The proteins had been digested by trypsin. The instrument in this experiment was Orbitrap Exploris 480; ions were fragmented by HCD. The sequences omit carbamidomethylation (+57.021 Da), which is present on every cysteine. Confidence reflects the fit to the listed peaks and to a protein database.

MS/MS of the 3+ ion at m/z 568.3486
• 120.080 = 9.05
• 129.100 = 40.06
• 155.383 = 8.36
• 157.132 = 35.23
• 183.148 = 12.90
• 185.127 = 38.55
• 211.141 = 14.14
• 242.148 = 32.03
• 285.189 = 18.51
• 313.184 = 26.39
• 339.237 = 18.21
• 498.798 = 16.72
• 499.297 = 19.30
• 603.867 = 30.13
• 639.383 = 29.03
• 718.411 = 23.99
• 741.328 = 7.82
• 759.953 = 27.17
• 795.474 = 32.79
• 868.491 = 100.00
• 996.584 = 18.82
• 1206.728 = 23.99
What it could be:
1. IAGALAPIKPGNALQLR | 99%
Formula: C77H135N23O20
Calculated monoisotopic mass: 1702.0254 Da
Precursor mass error: -0.8 ppm
Matched intensity: 85%
Observed mass: 1702.024 Da
Specificity: one end was not made by the enzyme
Peak identities: 157.132 [a2], 183.148 [int PI-28], 185.127 [b2], 211.141 [int PI], 242.148 [b3], 285.189 [a4], 313.184 [b4], 339.237 [int PIK], 498.798 [y9(2+)], 499.297 [y9(2+) 13C], 603.867 [y11(2+)], 639.383 [y12(2+)], 759.953 [y15(2+)], 795.474 [y16(2+)], 868.491 [y8], 996.584 [y9], 1206.728 [y11]